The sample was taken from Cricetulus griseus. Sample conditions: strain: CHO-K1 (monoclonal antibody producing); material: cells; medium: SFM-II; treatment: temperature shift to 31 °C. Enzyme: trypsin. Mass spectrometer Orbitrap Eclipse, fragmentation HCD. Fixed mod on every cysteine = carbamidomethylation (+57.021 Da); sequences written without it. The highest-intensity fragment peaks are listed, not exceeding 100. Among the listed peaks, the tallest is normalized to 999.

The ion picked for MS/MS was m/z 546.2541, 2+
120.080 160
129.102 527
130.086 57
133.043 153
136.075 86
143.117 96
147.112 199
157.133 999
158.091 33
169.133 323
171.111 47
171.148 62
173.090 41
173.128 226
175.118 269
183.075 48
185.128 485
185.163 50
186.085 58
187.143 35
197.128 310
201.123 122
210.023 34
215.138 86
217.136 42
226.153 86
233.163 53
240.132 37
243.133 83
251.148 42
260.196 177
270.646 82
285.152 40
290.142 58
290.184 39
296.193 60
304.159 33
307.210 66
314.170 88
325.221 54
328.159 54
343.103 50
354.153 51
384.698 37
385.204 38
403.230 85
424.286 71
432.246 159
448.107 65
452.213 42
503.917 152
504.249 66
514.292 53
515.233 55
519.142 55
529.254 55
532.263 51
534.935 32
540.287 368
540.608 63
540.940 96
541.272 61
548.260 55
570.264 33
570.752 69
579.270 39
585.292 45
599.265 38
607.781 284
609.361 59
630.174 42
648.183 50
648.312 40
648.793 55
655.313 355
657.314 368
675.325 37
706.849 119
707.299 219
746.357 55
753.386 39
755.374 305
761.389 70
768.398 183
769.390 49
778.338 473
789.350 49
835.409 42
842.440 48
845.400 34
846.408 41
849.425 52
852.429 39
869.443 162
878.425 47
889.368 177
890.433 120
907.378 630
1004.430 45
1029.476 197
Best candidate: ALEACDGDLK [very strong, 99%]
Share of listed intensity explained: 37%
Cleavages seen: 6 of 9
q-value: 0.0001
Source protein: Elongation factor Ts, mitochondrial (Tsfm, G3HW62)
Taxon: Cricetulus griseus
Fragment assignments: 129.102 = y1-18, 130.086 = y1-17, 133.043 = Imm-C(cam), 147.112 = y1, 157.133 = a2, 185.128 = b2, 260.196 = y2, 314.170 = b3, 354.153 = y6^2, 385.204 = b4, 432.246 = y4, 529.254 = y5-18, 707.299 = y6, 778.338 = y7, 889.368 = y8-18, 907.378 = y8
Looks chimeric with: KPVVGQCTIDHLDR (3+, m/z 546.62): 175.118 = y1, 226.153 = b2, 290.142 = y2, 325.221 = b3, 403.230 = y3, 540.287 = y4, 655.313 = y5, 768.398 = y6, 869.443 = y7, 1029.476 = y8